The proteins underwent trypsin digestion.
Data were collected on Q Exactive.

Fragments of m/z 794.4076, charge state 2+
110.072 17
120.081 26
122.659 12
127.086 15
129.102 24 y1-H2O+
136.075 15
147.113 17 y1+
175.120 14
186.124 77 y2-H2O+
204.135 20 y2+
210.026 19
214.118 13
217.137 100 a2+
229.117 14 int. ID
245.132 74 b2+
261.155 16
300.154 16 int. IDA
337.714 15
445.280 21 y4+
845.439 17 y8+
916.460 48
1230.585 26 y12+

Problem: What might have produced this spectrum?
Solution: MLIDAQAEAAEQLGK, very high, 99%

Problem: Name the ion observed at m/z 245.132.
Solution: mz=245.132; ion=b2+; description=the first 2 residues (ML), charge 1+